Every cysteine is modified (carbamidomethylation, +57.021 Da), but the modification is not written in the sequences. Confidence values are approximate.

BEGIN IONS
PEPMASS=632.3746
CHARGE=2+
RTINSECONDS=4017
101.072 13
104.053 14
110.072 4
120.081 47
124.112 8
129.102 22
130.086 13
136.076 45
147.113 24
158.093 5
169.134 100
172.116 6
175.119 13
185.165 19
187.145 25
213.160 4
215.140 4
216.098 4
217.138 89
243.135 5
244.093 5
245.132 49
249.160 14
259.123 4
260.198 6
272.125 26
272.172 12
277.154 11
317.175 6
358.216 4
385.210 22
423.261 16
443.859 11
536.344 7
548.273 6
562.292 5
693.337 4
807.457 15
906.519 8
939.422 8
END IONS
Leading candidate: LMLVDGVLYIK
Probability correct: 70%
Lower-ranked matches: IMLVDGVLYIK (25%)
Mass alone cannot separate the I and L versions.
Explained peaks, taking the likeliest candidate: 104.053 is M immonium; 129.102 is y1-H2O+; 130.086 is y1-NH3+; 136.076 is Y immonium; 147.113 is y1+; 185.165 is int LV-CO; 213.160 is int LV; 217.138 is a2+; 245.132 is b2+; 249.160 is int LY-CO; 260.198 is y2+; 272.125 is int VDG; 277.154 is int LY; 358.216 is b3+; 385.210 is int LVDG; 423.261 is y3+; 536.344 is y4+; 807.457 is y7+

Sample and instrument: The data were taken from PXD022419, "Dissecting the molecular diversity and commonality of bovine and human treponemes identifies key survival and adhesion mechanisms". Experimental condition: material: cell pellet. The proteins had been digested by trypsin. Instrument for these spectra: Q Exactive.